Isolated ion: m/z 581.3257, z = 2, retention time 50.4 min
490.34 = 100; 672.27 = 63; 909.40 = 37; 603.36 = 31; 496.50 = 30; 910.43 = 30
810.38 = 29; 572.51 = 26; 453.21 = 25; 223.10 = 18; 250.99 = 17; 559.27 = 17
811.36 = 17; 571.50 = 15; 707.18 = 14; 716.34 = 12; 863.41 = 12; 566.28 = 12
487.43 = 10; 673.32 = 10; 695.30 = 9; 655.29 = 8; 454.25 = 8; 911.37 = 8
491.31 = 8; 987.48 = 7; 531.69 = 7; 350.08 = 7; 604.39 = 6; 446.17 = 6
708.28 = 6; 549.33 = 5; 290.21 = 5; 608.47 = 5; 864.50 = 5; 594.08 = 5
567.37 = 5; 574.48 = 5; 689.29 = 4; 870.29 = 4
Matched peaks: 490.34 = y4 | 603.36 = y5 +I | 716.34 = y6 +I | 863.41 = y7 +M(+15.99) | 496.50 = y8(2+) +Q | 531.69 = y9(2+) +A | 446.17 = b4 | 559.27 = b5 +I | 672.27 = b6 +I | 987.48 = b9 +PAF | 655.29 = b6-17 | 572.51 = p-18(2+) | 491.31 = y4 M+1 | 604.39 = y5 M+1 | 673.32 = b6 M+1 | 864.50 = y7 M+1
Possible identities: {"VAQM(+15.99)IIPAFR": "99%"}
Modifications: oxidation on M4
Calculated monoisotopic mass: 1160.6376 Da
Error: -0.6 ppm
Bonds covered: 7 of 9
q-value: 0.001
Species: Butyrivibrio fibrisolvens
Order taken from the database: P7-F9

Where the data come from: The protease here was trypsin. Tandem mass spectra were obtained by CID. Fragments were measured at unit resolution, so match them within 0.5 m/z.